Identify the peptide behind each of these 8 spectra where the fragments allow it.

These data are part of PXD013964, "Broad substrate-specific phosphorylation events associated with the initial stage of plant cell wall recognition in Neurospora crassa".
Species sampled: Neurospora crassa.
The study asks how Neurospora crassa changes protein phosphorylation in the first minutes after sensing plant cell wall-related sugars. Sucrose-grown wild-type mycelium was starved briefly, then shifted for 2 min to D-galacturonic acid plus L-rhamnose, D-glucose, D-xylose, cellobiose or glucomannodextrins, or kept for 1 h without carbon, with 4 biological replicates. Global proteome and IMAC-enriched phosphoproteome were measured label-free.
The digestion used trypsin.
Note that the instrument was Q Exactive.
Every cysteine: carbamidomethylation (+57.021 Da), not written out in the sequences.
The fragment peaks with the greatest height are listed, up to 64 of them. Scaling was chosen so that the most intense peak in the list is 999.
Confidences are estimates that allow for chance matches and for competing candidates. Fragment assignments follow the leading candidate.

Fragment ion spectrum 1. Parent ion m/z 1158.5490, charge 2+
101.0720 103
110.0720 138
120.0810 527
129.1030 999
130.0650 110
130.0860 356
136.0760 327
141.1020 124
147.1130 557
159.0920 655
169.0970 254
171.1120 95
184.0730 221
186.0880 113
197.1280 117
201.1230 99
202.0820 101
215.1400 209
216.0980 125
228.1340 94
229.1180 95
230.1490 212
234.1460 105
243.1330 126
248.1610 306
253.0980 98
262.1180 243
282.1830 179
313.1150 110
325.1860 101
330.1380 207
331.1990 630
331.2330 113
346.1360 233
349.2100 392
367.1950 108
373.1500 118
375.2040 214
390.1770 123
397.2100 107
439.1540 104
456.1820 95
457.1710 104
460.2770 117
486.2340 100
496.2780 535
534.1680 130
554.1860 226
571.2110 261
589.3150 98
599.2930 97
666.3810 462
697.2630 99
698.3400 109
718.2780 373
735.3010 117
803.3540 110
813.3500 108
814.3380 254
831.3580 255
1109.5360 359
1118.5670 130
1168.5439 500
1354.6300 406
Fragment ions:
- 129.1030: y1-H2O
- 159.0920: imm(W)
- 331.1990: y3-H2O
- 147.1130: y1
- 496.2780: y4
- 120.0810: imm(F)
- 1168.5439: y11
- 666.3810: y6
- 1354.6300: y12
- 349.2100: y3
- 718.2780: b7-NH3
- 130.0860: y1-NH3
- 248.1610: y2
- 571.2110: b6-NH3
- 831.3580: b8-NH3
- 262.1180: int NF
- 346.1360: b4
- 184.0730: int NS-H2O
- 375.2040: int NFL
- 230.1490: y2-H2O
- 216.0980: int SQ
- 390.1770: int QNF
- 373.1500: int WGE
- 735.3010: b7
- 457.1710: b5-NH3
- 101.0720: imm(Q)
- 202.0820: int NS
- 486.2340: int IWGE
- 456.1820: b5-H2O
- 171.1120: int GL
Likeliest peptide: SGNSQNFLIWGENSDGLFTTK selected as M+1
P(correct): 0.85
Modified residues: none | Molecular formula: C102H151N27O35 | Protein: Vacuolar protein sorting/targeting protein 10 (vps10, Q7SH60) | Protein positions: 1207-1227

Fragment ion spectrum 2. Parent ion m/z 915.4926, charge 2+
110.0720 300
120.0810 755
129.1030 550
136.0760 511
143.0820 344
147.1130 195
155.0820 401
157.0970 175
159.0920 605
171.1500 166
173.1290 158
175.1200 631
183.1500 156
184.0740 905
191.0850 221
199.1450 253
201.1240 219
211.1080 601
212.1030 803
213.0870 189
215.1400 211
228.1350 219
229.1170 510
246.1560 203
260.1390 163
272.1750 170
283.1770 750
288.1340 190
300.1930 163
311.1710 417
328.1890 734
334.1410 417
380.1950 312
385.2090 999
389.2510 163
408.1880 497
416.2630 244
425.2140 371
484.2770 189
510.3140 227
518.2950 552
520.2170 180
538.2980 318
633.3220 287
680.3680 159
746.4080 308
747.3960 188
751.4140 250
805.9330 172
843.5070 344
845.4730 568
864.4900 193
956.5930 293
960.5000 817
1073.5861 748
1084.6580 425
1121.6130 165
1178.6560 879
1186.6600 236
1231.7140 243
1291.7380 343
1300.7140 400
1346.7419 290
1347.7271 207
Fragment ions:
- 1178.6560: y12
- 120.0810: imm(F)
- 175.1200: y1
- 159.0920: imm(W)
- 136.0760: imm(Y)
- 334.1410: b3-H2O
- 1291.7380: y13
- 751.4140: y7
- 228.1350: int IGG
- 864.4900: y8
- 520.2170: b4-H2O
- 1121.6130: y11
- 680.3680: y6
Likeliest peptide: YSTWIGGSILAGLSTFR selected as M+1
P(correct): 0.90
Modified residues: none | Molecular formula: C85H129N21O24 | Protein: Actin-like protein (ro-4, P38673) | Protein positions: 343-359

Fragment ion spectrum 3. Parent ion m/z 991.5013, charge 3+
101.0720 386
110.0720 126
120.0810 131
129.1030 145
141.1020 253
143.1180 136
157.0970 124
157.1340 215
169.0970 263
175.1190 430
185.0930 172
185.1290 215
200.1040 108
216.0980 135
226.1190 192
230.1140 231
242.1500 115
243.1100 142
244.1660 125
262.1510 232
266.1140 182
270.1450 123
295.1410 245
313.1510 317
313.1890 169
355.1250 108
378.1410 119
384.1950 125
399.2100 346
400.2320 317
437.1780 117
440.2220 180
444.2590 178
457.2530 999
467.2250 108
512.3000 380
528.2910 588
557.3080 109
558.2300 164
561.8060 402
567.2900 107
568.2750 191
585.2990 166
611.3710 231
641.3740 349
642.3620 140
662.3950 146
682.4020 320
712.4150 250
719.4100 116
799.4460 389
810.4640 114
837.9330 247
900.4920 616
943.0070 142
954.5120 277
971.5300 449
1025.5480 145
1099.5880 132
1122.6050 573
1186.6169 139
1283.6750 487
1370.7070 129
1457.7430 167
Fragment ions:
- 457.2530: y5
- 900.4920: y10
- 528.2910: y6
- 1283.6750: y14
- 971.5300: y11
- 175.1190: y1
- 799.4460: y9
- 101.0720: imm(Q)
- 641.3740: y7
- 313.1510: int PSQ
- 400.2320: y4
- 954.5120: y11-NH3
- 712.4150: y8
- 295.1410: int PSQ-H2O
- 185.1290: b2
- 157.1340: a2
- 226.1190: int AGP
- 568.2750: b6-NH3
- 440.2220: y5-NH3
- 185.0930: int SP
- 313.1890: b3
- 1457.7430: y16
- 585.2990: b6
- 243.1100: int QN
- 1186.6169: y13
- 216.0980: int SQ
- 1099.5880: y12
- 1370.7070: y15
- 157.0970: int SP-CO
- 378.1410: int PLS[Phospho]
- 242.1500: int IQ
- 557.3080: a6
- 200.1040: int QA
- 467.2250: b5-NH3
- 567.2900: b6-H2O
Likeliest peptide: AIQNGTPLS[Phospho]PTLAGISSPSQATSALAGPGAR selected as M+1
P(correct): 0.85
Close rivals: AIQNGTPLSPT[Phospho]LAGISSPSQATSALAGPGAR selected as M+1 (0.10)
The peaks do not settle the modification site.
Modified residues: phosphorylation on S9 | Molecular formula: C123H208N37O46P | Protein: HLH transcription factor (NCU02724, V5IQI9) | Protein positions: 327-357

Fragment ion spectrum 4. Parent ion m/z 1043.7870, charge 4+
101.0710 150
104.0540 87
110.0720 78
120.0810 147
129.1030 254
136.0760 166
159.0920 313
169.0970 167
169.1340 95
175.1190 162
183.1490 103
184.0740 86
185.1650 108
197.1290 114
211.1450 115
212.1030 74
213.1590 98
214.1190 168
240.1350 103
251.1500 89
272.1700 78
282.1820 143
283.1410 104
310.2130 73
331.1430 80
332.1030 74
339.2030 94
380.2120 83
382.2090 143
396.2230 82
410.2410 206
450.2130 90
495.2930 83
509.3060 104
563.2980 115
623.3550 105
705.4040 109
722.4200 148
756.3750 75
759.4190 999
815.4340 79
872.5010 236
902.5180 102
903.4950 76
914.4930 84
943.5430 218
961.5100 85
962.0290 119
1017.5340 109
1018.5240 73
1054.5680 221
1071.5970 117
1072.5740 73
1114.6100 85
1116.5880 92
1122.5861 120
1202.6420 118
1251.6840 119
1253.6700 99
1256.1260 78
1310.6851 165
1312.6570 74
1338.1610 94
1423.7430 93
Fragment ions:
- 759.4190: y7
- 159.0920: imm(W)
- 872.5010: y8
- 1054.5680: y10-NH3
- 943.5430: y9
- 410.2410: int QALP
- 175.1190: y1
- 101.0710: imm(Q)
- 120.0810: imm(F)
- 282.1820: int ALP
- 1202.6420: y11
- 1071.5970: y10
- 563.2980: y5
- 339.2030: int PIQ
- 450.2130: y4
- 104.0540: imm(M)
- 380.2120: y7 2+
- 331.1430: int CGL
- 1256.1260: b22-H2O 2+
- 756.3750: b13-NH3 2+
- 310.2130: int LPV
Likeliest peptide: WSQCGLTRPILDTIESLGFEKPTPIQMQALPVIMSGR selected as M+2
P(correct): 0.35
Close rivals: WSQCGLTRPILDTIESLGFEKPTPIQ[Deamidated]MQALPVIMSGR selected as M+1 (0.35); WSQ[Deamidated]CGLTRPILDTIESLGFEKPTPIQMQALPVIMSGR selected as M+1 (0.20)
The 1 Da shift has two readings: isotope or deamidation.
Protein: Pre-mRNA-processing ATP-dependent RNA helicase prp-5 (prp-5, Q7SH33) | Protein positions: 563-599

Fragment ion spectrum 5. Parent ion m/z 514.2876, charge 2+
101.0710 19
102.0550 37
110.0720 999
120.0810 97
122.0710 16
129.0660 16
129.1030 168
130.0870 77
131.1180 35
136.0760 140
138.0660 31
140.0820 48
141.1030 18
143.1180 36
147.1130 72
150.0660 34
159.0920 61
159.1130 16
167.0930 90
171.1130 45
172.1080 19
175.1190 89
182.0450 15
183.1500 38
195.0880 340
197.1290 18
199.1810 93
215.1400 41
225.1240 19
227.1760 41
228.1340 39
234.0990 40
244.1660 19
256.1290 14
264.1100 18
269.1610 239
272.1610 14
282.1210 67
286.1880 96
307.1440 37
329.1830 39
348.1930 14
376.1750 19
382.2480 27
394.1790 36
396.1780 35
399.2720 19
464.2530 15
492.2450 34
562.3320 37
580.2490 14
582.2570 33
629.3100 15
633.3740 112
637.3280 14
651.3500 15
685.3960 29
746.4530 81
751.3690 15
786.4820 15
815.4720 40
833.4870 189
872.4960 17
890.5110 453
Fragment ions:
- 110.0720: imm(H)
- 890.5110: y8
- 195.0880: b2
- 269.1610: y2-NH3
- 833.4870: y7
- 136.0760: imm(Y)
- 633.3740: y5
- 286.1880: y2
- 167.0930: a2
- 746.4530: y6
- 282.1210: b3
- 815.4720: y7-H2O
- 329.1830: int GSLA
- 562.3320: y4
- 382.2480: y3-NH3
- 172.1080: y1-NH3
- 399.2720: y3
- 264.1100: b3-H2O
- 872.4960: y8-H2O
- 629.3100: b6
- 272.1610: int SLA
- 348.1930: int LAY
Likeliest peptide: HGSLAYLPR[Methyl]
P(correct): 0.80

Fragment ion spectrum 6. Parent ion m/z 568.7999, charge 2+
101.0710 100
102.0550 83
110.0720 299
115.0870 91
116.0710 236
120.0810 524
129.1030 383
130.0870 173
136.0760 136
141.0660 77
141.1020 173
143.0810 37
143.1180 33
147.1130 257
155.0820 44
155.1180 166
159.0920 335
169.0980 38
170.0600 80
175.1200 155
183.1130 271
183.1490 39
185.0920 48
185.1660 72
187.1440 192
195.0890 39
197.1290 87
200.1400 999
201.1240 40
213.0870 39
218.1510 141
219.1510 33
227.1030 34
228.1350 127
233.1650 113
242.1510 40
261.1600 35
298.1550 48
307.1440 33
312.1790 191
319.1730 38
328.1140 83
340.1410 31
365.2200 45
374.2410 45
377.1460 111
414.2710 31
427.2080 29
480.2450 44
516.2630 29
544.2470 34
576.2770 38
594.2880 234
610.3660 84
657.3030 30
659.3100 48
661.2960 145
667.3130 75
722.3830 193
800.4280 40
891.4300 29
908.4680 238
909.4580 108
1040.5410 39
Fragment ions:
- 200.1400: a2
- 120.0810: imm(F)
- 129.1030: y1-H2O
- 159.0920: imm(W)
- 147.1130: y1
- 908.4680: y7
- 594.2880: y5
- 722.3830: y6
- 130.0870: y1-NH3
- 218.1510: y2
- 228.1350: b2
- 377.1460: int NDF
- 365.2200: y3
- 480.2450: y4
- 201.1240: y2-NH3
- 576.2770: y5-H2O
- 891.4300: y7-NH3
Likeliest peptide: NIWKNDFAK selected as M+1
P(correct): 0.99
Modified residues: none | Molecular formula: C53H78N14O14 | Protein: 5-methyltetrahydropteroyltriglutamate--homocysteine S-methyltransferase (met-8, Q1K5P6) | Protein positions: 300-308

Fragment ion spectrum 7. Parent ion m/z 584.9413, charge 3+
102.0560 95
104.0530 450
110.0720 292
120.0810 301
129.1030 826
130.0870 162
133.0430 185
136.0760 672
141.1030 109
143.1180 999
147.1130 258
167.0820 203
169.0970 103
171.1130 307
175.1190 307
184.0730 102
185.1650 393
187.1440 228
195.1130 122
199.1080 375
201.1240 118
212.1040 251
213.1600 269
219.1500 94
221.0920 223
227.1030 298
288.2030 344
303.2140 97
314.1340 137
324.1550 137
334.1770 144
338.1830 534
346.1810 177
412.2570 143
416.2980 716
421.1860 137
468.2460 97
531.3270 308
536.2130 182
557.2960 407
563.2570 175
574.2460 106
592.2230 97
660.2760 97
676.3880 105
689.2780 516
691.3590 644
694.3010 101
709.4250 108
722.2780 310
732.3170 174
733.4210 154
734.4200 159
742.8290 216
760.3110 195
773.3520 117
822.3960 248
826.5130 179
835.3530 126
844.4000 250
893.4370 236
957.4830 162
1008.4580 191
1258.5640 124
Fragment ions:
- 143.1180: a2
- 129.1030: y1-H2O
- 416.2980: y3
- 136.0760: imm(Y)
- 691.3590: y5
- 689.2780: int PPESYD
- 104.0530: imm(M)
- 531.3270: y4
- 171.1130: b2
- 147.1130: y1
- 822.3960: y6
- 893.4370: y7
- 742.8290: y12 2+
- 1008.4580: y8
- 133.0430: imm(C(cam))
- 346.1810: y5 2+
- 130.0870: y1-NH3
- 314.1340: int PES
- 324.1550: int PPE
- 1258.5640: y10
- 694.3010: y11 2+
- 303.2140: y2
- 592.2230: int PESYD
- 102.0560: imm(E)
Likeliest peptide: AVPPESYDAMCDLRK selected as M+1
P(correct): 0.99
Modified residues: only the fixed ones | Molecular formula: C74H118N20O25S2 | Protein: Hydroxymethylglutaryl-CoA synthase (NCU03922, Q1K5Z3) | Protein positions: 401-415

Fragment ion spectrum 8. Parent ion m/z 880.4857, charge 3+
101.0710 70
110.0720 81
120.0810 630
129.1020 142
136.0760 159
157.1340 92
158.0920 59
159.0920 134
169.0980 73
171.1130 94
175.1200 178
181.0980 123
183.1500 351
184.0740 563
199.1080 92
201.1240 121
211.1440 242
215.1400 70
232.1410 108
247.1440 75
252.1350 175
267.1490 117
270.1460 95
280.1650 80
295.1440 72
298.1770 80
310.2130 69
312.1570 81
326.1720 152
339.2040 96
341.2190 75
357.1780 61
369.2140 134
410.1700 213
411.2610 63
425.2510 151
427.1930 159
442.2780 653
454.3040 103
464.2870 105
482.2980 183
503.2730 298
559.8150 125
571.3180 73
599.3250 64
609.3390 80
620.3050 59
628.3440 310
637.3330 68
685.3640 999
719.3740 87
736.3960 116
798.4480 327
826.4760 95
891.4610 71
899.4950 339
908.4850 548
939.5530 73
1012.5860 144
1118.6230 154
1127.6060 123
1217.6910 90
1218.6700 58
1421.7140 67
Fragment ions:
- 685.3640: y7
- 442.2780: y4
- 120.0810: imm(F)
- 908.4850: b10
- 183.1500: int LP-CO
- 899.4950: y9
- 798.4480: y8
- 628.3440: y6
- 211.1440: int LP
- 410.1700: int FFD
- 482.2980: b5
- 175.1200: y1
- 252.1350: b3-H2O
- 427.1930: int PASGN
- 1118.6230: b12
- 425.2510: y4-NH3
- 1012.5860: y10
- 369.2140: b4
- 1127.6060: y11
- 181.0980: int PT-H2O
- 201.1240: int TV
- 267.1490: int FF-CO
- 232.1410: y2
- 464.2870: b5-H2O
- 454.3040: a5
- 270.1460: b3
- 171.1130: int LG
- 199.1080: int PT
- 1217.6910: b13
- 719.3740: int PLVFFD
- 280.1650: int PTV-H2O
- 298.1770: int PTV
- 341.2190: a4
- 247.1440: int VF
- 169.0980: b2
- 571.3180: y5
- 295.1440: int FF
- 891.4610: b10-NH3
- 215.1400: int IT
- 310.2130: int VLP
- 411.2610: int PTVL
- 357.1780: int LGGE
- 158.0920: y1-NH3
Likeliest peptide: APTVLPASGNPLVFFDITLGGEPLGR selected as M+1
P(correct): 0.99
Modified residues: none | Molecular formula: C122H192N30O35 | Protein: Peptidyl-prolyl cis-trans isomerase H (cyp-3, Q7SG06) | Protein positions: 2-27